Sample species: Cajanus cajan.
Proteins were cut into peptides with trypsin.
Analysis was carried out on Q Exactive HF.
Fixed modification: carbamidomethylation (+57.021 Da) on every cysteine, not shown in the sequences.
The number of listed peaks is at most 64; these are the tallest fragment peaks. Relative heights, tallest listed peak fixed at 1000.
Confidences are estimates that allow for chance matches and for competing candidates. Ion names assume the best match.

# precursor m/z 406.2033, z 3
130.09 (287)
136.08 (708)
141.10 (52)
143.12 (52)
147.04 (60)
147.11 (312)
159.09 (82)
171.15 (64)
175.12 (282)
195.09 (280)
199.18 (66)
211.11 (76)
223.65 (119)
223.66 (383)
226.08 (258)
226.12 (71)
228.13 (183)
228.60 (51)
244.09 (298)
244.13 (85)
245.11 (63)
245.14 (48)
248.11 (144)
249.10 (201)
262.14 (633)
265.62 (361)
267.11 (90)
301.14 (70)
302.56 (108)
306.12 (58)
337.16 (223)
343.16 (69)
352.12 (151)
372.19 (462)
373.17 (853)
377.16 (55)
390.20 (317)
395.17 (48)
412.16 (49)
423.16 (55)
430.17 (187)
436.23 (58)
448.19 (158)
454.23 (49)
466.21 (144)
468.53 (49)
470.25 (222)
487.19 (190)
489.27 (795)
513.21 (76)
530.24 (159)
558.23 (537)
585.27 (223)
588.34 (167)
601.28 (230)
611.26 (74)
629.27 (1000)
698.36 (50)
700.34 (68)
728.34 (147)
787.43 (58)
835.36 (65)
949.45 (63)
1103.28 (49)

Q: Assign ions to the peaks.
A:
b6 629.27
y3-NH3 373.17
y4 489.27
imm Y 136.08
y2 262.14
b5 558.23
y3-H2O 372.19
y3 390.20
y1 147.11
internal QD 244.09
y1-NH3 130.09
internal HG 195.09
a6 601.28
internal HGAA 337.16
internal EH-H2O 249.10
b4 487.19
b3 430.17
internal VQ 228.13
y5 588.34
a5 530.24
b7 728.34
internal EH 267.11
y2-H2O 244.13
b6-H2O 611.26
internal VQD 343.16
a7 700.34
y2-NH3 245.11
y8 787.43
b3-H2O 412.16
y4++ 245.14
internal EHGA 395.17

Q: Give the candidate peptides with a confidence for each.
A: {"YEHGAAVVQDK": "99%"}

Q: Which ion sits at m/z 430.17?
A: The m/z 430.17 peak is b3, meaning the first 3 residues (YEH), charge 1+.

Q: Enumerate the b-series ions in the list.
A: b3, b4, b5, b6 and b7.

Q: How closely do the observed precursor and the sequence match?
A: Referenced to the computed m/z of 406.2034, the error is -0.3 ppm.

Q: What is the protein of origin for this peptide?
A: Acyl-CoA-binding domain-containing protein 4 (KK1_010463, A0A151TW45), residues 141 to 151.